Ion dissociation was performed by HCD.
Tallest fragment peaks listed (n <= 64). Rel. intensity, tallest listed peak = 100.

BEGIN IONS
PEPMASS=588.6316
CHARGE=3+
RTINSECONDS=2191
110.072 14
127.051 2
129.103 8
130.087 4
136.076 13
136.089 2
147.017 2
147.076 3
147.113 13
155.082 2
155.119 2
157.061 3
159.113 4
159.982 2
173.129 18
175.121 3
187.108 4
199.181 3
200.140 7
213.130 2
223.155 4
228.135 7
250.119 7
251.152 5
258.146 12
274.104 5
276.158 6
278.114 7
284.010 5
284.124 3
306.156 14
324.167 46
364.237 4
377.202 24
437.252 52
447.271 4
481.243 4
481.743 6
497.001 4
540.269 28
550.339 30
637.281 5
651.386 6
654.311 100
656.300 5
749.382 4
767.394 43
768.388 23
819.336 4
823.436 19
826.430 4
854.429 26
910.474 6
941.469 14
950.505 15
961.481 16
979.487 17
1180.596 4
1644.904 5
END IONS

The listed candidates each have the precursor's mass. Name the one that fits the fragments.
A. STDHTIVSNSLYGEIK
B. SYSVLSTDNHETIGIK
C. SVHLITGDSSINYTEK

C
The b and y ion matches total 1 for A, 2 for B and 15 for C.

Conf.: 99%
What each peak is:
ion	m/z
y5	654.31
b4	437.25
b3	324.17
y6	767.39
b5	550.34
y4	540.27
y7	854.43
y3	377.20
b8	823.44
b10-18	979.49
b3-18	306.16
imm(H)	110.07
y8	941.47
y1	147.11
imm(Y)	136.08
y2-18	258.15
y1-18	129.10
internal-IN-28	200.14
internal-NY	278.11
internal-NY-28	250.12
internal-IN	228.14
b6	651.39
b9	910.47
y2	276.16
y5-17	637.28
internal-HL	251.15
internal-TGD	274.10
y6-18	749.38
a2	159.11
b2	187.11
internal-HL-28	223.16
y1-17	130.09
internal-HLI	364.24